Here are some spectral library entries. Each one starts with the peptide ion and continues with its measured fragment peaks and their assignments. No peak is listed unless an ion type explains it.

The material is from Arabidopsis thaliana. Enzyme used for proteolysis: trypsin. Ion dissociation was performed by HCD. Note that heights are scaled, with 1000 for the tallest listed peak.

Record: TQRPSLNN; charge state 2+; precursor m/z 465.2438
(112.086, 161) [imm(R-NH3)]
(133.061, 1000) [y1]
(230.077, 281) [y2-NH3]
(386.216, 556) [b3]
(542.303, 245) [a5]
(552.287, 251) [b5-H2O]
(570.300, 691) [b5]
(700.379, 359) [y6]
(769.429, 333) [a7]
(797.430, 446) [b7]
P(correct): 95%

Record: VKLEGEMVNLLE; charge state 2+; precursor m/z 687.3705
(130.050, 98) [y1-H2O]
(148.060, 311) [y1]
(228.173, 100) [b2]
(243.133, 213) [y2-H2O]
(261.144, 278) [y2]
(470.297, 99) [b4]
(557.297, 125) [b10^2]
(656.363, 134) [b6]
(787.399, 535) [b7]
(886.463, 367) [b8]
(982.500, 120) [b9-H2O]
(1000.510, 1000) [b9]
(1096.570, 112) [b10-NH3]
(1113.591, 326) [b10]
P(correct): 99%